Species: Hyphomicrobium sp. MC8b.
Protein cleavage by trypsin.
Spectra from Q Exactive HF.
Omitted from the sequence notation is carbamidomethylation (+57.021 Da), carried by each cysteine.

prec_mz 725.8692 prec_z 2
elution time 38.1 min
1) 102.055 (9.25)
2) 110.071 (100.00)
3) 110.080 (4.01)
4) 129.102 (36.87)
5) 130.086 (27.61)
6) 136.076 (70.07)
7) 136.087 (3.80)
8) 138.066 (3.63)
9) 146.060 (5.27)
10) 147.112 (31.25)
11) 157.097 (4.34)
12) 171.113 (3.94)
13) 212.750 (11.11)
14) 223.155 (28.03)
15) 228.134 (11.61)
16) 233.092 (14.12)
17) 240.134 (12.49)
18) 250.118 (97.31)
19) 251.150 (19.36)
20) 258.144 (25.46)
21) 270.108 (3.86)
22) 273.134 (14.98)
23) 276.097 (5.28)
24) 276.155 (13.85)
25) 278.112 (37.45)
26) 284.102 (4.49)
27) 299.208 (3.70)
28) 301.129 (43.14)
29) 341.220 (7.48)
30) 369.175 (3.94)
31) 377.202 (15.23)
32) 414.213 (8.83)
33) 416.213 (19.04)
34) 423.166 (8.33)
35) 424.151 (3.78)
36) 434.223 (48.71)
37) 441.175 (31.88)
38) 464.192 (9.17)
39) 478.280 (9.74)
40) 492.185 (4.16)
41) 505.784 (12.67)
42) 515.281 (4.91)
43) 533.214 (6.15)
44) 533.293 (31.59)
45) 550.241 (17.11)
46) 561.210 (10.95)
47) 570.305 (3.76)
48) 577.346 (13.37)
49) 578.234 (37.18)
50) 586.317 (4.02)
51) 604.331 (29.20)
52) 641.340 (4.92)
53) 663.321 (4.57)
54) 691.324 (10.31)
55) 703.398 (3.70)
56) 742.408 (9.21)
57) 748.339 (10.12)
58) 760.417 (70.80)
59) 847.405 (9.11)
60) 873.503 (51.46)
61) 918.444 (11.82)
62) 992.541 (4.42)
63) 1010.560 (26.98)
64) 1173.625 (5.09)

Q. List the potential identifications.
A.
* NYYHIGVAVGTEK - 99%

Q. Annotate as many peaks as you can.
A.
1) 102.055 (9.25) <imm(E)>
2) 110.071 (100.00) <imm(H)>
3) 110.080 (4.01) <n/a>
4) 129.102 (36.87) <y1-H2O>
5) 130.086 (27.61) <y1-NH3>
6) 136.076 (70.07) <imm(Y)>
7) 136.087 (3.80) <n/a>
8) 138.066 (3.63) <n/a>
9) 146.060 (5.27) <n/a>
10) 147.112 (31.25) <y1>
11) 157.097 (4.34) <int GV>
12) 171.113 (3.94) <int IG>
13) 212.750 (11.11) <n/a>
14) 223.155 (28.03) <int HI-CO>
15) 228.134 (11.61) <int GVA>
16) 233.092 (14.12) <n/a>
17) 240.134 (12.49) <n/a>
18) 250.118 (97.31) <a2>
19) 251.150 (19.36) <int HI>
20) 258.144 (25.46) <y2-H2O>
21) 270.108 (3.86) <n/a>
22) 273.134 (14.98) <int YH-CO>
23) 276.097 (5.28) <n/a>
24) 276.155 (13.85) <y2>
25) 278.112 (37.45) <b2>
26) 284.102 (4.49) <n/a>
27) 299.208 (3.70) <n/a>
28) 301.129 (43.14) <int YH>
29) 341.220 (7.48) <int IGVA>
30) 369.175 (3.94) <n/a>
31) 377.202 (15.23) <y3>
32) 414.213 (8.83) <int YHI>
33) 416.213 (19.04) <y4-H2O>
34) 423.166 (8.33) <b3-H2O>
35) 424.151 (3.78) <b3-NH3>
36) 434.223 (48.71) <y4>
37) 441.175 (31.88) <b3>
38) 464.192 (9.17) <int YYH>
39) 478.280 (9.74) <n/a>
40) 492.185 (4.16) <n/a>
41) 505.784 (12.67) <y10++>
42) 515.281 (4.91) <y5-H2O>
43) 533.214 (6.15) <n/a>
44) 533.293 (31.59) <y5>
45) 550.241 (17.11) <a4>
46) 561.210 (10.95) <b4-NH3>
47) 570.305 (3.76) <n/a>
48) 577.346 (13.37) <n/a>
49) 578.234 (37.18) <b4>
50) 586.317 (4.02) <y6-H2O>
51) 604.331 (29.20) <y6>
52) 641.340 (4.92) <n/a>
53) 663.321 (4.57) <a5>
54) 691.324 (10.31) <b5>
55) 703.398 (3.70) <y7>
56) 742.408 (9.21) <y8-H2O>
57) 748.339 (10.12) <b6>
58) 760.417 (70.80) <y8>
59) 847.405 (9.11) <b7>
60) 873.503 (51.46) <y9>
61) 918.444 (11.82) <b8>
62) 992.541 (4.42) <y10-H2O>
63) 1010.560 (26.98) <y10>
64) 1173.625 (5.09) <y11>

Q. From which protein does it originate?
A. Dihydrolipoyllysine-residue succinyltransferase component of 2-oxoglutarate dehydrogenase complex (SAMN04488557_3218, A0A1I7NSC6, Hyphomicrobium facile), residues 294 to 306 (shared; other genes: 1).

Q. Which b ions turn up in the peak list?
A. b2, b3, b4, b5, b6, b7 and b8.

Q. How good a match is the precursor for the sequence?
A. Calculated m/z: 725.8699; error: -1.0 ppm.

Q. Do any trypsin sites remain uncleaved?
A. It has none.